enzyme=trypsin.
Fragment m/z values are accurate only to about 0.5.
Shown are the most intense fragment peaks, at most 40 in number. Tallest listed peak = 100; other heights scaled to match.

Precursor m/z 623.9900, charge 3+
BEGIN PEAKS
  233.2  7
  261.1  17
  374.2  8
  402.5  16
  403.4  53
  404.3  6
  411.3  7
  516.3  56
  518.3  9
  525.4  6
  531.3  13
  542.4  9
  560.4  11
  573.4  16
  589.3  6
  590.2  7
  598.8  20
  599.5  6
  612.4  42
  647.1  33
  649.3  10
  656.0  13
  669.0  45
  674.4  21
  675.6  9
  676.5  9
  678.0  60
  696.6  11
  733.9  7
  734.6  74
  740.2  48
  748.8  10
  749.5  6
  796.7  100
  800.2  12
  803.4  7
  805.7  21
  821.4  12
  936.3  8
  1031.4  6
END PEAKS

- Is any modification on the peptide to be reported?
  Yes. What should be reported: oxidation on M10.

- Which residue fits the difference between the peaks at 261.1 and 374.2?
  The match is leucine or isoleucine (L/I): gap 113.1, residue mass 113.1.

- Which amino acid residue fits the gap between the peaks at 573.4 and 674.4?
  Peak-to-peak difference 101.0; matches threonine (T), residue mass 101.0.

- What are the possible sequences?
  FLLSVDNFLM(+15.99)TGINNR
Probability correct: 99%

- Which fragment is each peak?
  - y14-18^2, 796.7
- b13^2, 734.6
- b12^2, 678.0
- y4, 516.3
- y3, 403.4
- b12-18^2, 669.0
- y11-18^2, 647.1
- y14^2, 805.7
- y6, 674.4
- b2, 261.1
- y5, 573.4
- y11^2, 656.0
- y7, 821.4
- y12-18^2, 696.6
- b5, 560.4
- b11^2, 649.3
- y13^2, 748.8
- y6 13C, 675.6
- b5-18, 542.4
- b3, 374.2
- b8, 936.3
- a2, 233.2
- y7-18, 803.4
- y7^2, 411.3
- y10-18^2, 589.3
- y3 13C, 404.3
- b9^2, 525.4